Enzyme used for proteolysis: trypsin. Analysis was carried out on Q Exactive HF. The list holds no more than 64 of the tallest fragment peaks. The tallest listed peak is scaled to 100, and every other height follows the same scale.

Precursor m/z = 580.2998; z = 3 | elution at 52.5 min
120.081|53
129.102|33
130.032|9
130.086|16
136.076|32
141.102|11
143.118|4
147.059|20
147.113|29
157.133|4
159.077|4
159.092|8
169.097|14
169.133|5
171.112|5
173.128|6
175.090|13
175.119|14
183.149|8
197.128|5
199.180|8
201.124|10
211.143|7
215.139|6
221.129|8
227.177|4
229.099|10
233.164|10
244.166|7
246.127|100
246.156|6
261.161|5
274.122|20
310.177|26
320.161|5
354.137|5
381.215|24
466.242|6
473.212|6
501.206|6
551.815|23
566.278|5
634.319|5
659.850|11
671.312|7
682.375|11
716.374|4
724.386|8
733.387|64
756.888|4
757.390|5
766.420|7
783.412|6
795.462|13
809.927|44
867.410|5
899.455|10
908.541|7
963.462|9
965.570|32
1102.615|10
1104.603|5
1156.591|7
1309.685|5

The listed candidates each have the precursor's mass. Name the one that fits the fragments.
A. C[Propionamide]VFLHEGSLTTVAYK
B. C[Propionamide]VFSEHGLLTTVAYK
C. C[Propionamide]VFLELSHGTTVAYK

The peptide is C[Propionamide]VFSEHGLLTTVAYK (B).

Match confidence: confident, 99%
Fragment matches: 120.081 -> imm(F); 129.102 -> y1-H2O; 130.086 -> y1-NH3; 136.076 -> imm(Y); 143.118 -> int(GL-CO); 147.059 -> a1; 147.113 -> y1; 171.112 -> int(GL); 173.128 -> int(TV-CO); 197.128 -> int(LT-H2O); 199.180 -> int(LL-CO); 201.124 -> int(TV); 215.139 -> int(LT); 227.177 -> int(LL); 246.127 -> a2; 274.122 -> b2; 310.177 -> y2; 381.215 -> y3; 501.206 -> int(FSEH); 551.815 -> y10(2+); 659.850 -> y12(2+); 682.375 -> y6; 724.386 -> y13-H2O(2+); 733.387 -> y13(2+); 795.462 -> y7; 908.541 -> y8; 965.570 -> y9; 1102.615 -> y10